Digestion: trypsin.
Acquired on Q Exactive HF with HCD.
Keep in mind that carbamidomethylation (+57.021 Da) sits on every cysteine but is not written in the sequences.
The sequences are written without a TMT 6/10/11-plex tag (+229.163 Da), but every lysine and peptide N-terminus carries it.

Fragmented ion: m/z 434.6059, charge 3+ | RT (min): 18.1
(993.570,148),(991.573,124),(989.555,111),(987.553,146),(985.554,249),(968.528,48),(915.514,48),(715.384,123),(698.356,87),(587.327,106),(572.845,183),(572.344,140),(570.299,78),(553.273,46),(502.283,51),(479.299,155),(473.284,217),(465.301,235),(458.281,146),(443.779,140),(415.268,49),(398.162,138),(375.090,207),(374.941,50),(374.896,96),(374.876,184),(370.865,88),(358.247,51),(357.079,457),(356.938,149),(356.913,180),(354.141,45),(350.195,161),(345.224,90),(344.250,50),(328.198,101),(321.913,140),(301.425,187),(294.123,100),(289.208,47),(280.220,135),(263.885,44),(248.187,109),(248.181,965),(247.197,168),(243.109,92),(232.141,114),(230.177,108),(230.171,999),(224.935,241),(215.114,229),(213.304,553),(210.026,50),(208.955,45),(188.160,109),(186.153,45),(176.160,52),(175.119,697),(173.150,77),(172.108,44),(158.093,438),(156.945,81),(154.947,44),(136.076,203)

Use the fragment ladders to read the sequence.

The precursor has m/z 434.6059 and charge 3+, which gives a neutral mass of 1300.796 Da.

Take water plus a proton (19.018) as the start and read the y series from the C-terminus:
y1 175.119: +156.101 = R
y2 232.141: +57.022 = G
y3 345.224: +113.083 = L/I
y? 473.284: +128.060 = maybe Q, or A + G; order not shown
y? 587.327: +114.043 = N
y? 715.384: +128.057 = Q
How far from the last y ion to MH+? 586.42 = K(+229.16) with the terminal +229.16

Partial sequence: KQN<gap 128.060>LGR. Mass does not tell L from I, so L stands for either.

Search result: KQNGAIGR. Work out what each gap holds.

GA weighs 128.059, for the gap of 128.060.
Its calculated mass is 1300.798 Da, and the precursor gives 1300.796.

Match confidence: 99%
Assignments: y1 +R 175.119, y2 +G 232.141, y3 +I 345.224, y5 +GA 473.284, y6 +N 587.327, y7 +Q 715.384, b2^2 +KQ 358.247, b3^2 +N 415.268, b4^2 +G 443.779, b5^2 +A 479.299, y1-17 158.093, y2-17 215.114, y3-17 328.198, y6-17 570.299, y7-17 698.356, internal NGA 243.109, tag ion 230.171